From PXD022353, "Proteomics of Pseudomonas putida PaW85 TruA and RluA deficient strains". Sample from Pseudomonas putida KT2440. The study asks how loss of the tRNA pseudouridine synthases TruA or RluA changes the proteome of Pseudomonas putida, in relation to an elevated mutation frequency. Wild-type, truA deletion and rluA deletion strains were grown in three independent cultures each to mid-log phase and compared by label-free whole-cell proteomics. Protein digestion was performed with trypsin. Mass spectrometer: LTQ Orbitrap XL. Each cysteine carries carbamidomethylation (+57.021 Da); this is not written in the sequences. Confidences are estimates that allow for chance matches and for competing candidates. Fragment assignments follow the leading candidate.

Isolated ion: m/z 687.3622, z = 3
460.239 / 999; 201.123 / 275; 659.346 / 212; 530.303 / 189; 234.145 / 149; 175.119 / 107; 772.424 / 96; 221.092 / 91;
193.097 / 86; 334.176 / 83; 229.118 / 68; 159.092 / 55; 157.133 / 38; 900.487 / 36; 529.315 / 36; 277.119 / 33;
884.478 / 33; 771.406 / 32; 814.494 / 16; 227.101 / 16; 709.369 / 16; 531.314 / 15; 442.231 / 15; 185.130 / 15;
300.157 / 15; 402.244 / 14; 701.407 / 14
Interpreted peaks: a2 at 157.133, y1 at 175.119, b2 at 185.130, internal-LEG at 300.157, y3 at 402.244, y8-NH3 2+ at 442.231, y5 at 530.303, y6 at 659.346, b8 at 771.406, y7 at 772.424, b9 at 884.478, y8 at 900.487
ID: ALQGTTQAIFEQLEGAVQR
Posterior probability: 99%
Also possible: none in contention
Modified residues: none
Formula: C89H146N26O30
Mass error: -2.4 ppm
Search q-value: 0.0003
From protein: Transcriptional regulator, LysR family (PP_0698, Q88Q00)
Protein's organism: Pseudomonas putida
Measured neutral mass: 2059.065 Da
Order not fixed by the main ion series: A1-L2, Q3-A8, F10-E11, G15-A16, V17-Q18